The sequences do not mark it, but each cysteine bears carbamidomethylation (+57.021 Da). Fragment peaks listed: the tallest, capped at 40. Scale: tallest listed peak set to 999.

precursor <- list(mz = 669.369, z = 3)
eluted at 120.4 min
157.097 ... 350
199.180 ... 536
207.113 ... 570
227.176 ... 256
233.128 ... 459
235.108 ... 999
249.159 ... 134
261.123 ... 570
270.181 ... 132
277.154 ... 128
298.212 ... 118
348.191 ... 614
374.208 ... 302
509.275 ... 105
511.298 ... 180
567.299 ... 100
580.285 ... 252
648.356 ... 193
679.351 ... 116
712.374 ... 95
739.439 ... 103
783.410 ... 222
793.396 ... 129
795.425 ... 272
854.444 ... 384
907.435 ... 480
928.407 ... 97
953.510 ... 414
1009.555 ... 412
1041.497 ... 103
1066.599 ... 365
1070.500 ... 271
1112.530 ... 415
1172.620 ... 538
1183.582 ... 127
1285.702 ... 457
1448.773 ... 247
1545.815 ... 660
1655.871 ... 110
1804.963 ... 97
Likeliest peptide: YALLPYLYTLFHGAHVK
Confidence: confident, 99%
Cleavages seen: 10 of 16; Protein: Lysosomal alpha-glucosidase (Gaa, Q6P7A9); Location: 703-719; Precursor neutral mass: 2005.085 Da; Order not fixed by the main ion series: Y1-A2, T9-L10, G13-K17
Fragment ions: 511.298 is y_5; 648.356 is y_6; 795.425 is y_7; 1009.555 is y_9; 1172.620 is y_10; 1285.702 is y_11; 1448.773 is y_12; 1545.815 is y_13; 235.108 is b_2; 348.191 is b_3; 207.113 is a_2; 199.180 is internal LL-CO; 227.176 is internal LL; 233.128 is internal PY-CO; 249.159 is internal YL-CO; 261.123 is internal PY; 277.154 is internal YL; 298.212 is internal ALL; 374.208 is internal LPY

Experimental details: The sample under study is from Rattus norvegicus. The study tests whether the 2-phenyloxazole compound PHOX15, which inhibits tau aggregation and the tau kinases GSK3β and Cdk5, changes protein levels and phosphorylation in neuronal cells. Neuronally differentiated rat PC12 cells were treated with PHOX15 or DMSO carrier and analysed by label-free proteomics and TiO2-enriched phosphoproteomics. Proteolysis was carried out with trypsin. Instrument used: Q Exactive.